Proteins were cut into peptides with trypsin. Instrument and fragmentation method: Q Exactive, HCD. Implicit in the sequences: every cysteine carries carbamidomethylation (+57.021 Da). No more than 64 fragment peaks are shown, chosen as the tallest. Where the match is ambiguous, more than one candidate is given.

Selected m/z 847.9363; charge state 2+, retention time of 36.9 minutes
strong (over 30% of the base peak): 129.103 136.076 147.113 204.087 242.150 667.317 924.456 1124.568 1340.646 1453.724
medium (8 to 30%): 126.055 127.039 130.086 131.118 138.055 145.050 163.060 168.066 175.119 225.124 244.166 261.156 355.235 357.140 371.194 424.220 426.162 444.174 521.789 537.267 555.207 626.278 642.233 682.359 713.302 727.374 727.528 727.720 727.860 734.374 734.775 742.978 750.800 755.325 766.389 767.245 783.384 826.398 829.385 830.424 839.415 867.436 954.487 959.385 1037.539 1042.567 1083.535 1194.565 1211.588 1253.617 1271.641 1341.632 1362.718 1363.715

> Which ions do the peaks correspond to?
  147.11 y1 +K
  261.16 y2 +N
  424.22 y3 +Y
  626.28 y5 +SD
  713.30 y6 +S
  826.40 y7 +L
  954.49 y8 +K
  1083.54 y9 +E
  1211.59 y10 +Q
  1340.65 y11 +E
  1453.72 y12 +L
  727.37 y12^2
  242.15 b2 +LQ
  355.24 b3 +L
  1271.64 b11
  129.10 y1-H2O
  130.09 y1-NH3
  1194.57 y10-NH3
  225.12 b2-NH3
  1253.62 b11-H2O
  839.42 prec-NH3^2
  371.19 QLE internal
  136.08 imm. Y

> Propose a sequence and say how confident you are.
LQLEQEKLSSDYNK
Assignment confidence: 0.99

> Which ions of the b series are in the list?
b2, b3 and b11.